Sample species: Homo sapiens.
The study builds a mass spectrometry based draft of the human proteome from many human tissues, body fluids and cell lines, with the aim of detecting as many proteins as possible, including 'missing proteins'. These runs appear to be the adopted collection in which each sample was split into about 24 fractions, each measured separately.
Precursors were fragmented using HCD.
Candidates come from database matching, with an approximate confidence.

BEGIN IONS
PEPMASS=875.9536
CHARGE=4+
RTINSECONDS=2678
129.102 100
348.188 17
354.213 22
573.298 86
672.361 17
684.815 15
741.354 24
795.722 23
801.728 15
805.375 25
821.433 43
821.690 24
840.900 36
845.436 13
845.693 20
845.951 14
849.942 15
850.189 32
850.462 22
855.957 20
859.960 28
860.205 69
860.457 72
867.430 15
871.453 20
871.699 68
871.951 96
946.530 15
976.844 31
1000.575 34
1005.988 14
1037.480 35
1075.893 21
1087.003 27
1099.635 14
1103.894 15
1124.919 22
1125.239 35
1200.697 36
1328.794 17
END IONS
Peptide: KM[+15.9949]SGSGRELGEYGLQAYTEVKTVTVKVPQKNS (confidence 0.90)
Modified residues: oxidation on M2
Molecular formula: C151H250N42O51S
Error: -3.7 ppm
Explained intensity: 67%
Backbone bonds with an ion: 14 of 31
Protein match: Aldehyde dehydrogenase, mitochondrial (ALDH2, P05091)
Species: Homo sapiens
Observed mass: 3499.785 Da
Order not fixed by the main ion series: S3-G13, Y17-E19, T24-K26, P28-Q29, K30-S32
Peak assignments: 348.19 y3+; 573.30 y5+; 672.36 y6+; 1000.58 y9+; 1099.64 y10+; 1200.70 y11+; 1328.79 y12+; 946.53 y17++; 1075.89 y30+++; 1124.92 y31+++; 684.82 b13++; 741.35 b14++; 805.38 b15++; 840.90 b16++; 1037.48 b19++; 1087.00 b20++; 976.84 b27+++; 859.96 precursor-CH4SO++++; 871.45 precursor-H2O++++; 871.70 precursor-NH3++++; 354.21 PQK internal; 860.21 precursor-CH4SO++++ iso1; 860.46 precursor-CH4SO++++ iso2; 871.95 precursor-NH3++++ iso1